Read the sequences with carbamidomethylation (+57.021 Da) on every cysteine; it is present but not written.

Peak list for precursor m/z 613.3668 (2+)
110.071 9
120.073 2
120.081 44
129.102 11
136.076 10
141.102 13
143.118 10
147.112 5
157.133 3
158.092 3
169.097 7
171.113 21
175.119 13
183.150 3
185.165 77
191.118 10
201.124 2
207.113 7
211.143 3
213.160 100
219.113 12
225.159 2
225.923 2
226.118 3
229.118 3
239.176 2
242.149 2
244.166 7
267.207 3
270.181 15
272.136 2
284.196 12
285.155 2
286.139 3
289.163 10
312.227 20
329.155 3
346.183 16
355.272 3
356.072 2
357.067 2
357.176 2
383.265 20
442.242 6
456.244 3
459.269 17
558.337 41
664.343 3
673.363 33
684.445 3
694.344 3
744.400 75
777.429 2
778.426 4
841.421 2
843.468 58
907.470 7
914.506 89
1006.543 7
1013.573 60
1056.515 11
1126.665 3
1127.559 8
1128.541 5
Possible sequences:
* VLVAVADVLGNR (confidence 0.99)
Mods: none
Chemical formula: C54H96N16O16
Calculated monoisotopic mass: 1224.7190 Da
Precursor error: +0.0 ppm
Explained intensity: 76%
Protein match: SMP-30/Gluconolactonase/LRE-like region domain-containing protein (LOC101266754, A0A3Q7EHP5)
Location: 111-122
Ion assignments:
175.119: y(1)+
289.163: y(2)+
346.183: y(3)+
459.269: y(4)+
558.337: y(5)+
673.363: y(6)+
744.400: y(7)+
843.468: y(8)+
914.506: y(9)+
1013.573: y(10)+
1126.665: y(11)+
213.160: b(2)+
312.227: b(3)+
383.265: b(4)+
158.092: y(1)-NH3+
272.136: y(2)-NH3+
329.155: y(3)-NH3+
442.242: y(4)-NH3+
185.165: a(2)+
355.272: a(4)+
143.118: VA-CO internal
171.113: VA internal
242.149: AVA internal
270.181: VAV internal
284.196: LVA internal
285.155: LGN internal
286.139: VAD internal
357.176: AVAD internal

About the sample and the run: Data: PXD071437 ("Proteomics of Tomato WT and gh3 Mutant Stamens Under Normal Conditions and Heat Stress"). Derived from Solanum lycopersicum. Sample details: strain: Micro-Tom; material: stamens from 10 mm floral buds. enzyme=trypsin. Mass spectrometer used: Q Exactive.